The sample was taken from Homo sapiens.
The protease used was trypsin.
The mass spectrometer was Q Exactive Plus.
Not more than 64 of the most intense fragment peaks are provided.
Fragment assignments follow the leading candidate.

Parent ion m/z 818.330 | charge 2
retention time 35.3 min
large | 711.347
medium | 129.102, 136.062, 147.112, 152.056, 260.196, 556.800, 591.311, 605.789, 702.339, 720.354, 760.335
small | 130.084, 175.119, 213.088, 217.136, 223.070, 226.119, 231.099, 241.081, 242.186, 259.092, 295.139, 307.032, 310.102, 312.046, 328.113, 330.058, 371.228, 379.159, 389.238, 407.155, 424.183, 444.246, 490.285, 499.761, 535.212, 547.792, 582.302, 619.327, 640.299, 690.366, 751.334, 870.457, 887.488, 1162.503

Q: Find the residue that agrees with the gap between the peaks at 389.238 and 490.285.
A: Between the peaks lies a gap of 101.047, matching threonine (T), for which the residue mass is 101.048.

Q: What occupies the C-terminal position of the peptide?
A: Lysine, written K.

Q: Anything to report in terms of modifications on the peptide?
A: Yes, modified as follows: phosphorylation on S3 and phosphorylation on S6.

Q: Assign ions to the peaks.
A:
  129.10 y(1)-H2O
  130.08 y(1)-NH3
  147.11 y(1)
  231.10 a(2)
  241.08 b(2)-H2O
  242.19 y(2)-H2O
  259.09 b(2)
  260.20 y(2)
  328.11 b(3)-H3PO4
  371.23 y(3)-H2O
  389.24 y(3)
  444.25 y(8)-H3PO4 2+
  490.29 y(4)
  556.80 y(10)-H3PO4 2+
  605.79 y(10) 2+
  619.33 y(5)
  640.30 y(11)-H3PO4 2+
  690.37 y(6)
  887.49 y(8)-H3PO4

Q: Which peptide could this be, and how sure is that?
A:
- EES[Phospho]PQS[Phospho]KAETELK | 99%

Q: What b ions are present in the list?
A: b2.

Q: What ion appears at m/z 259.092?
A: m/z 259.092 is assigned as b(2), that is, the first 2 residues (EE), charge 1+.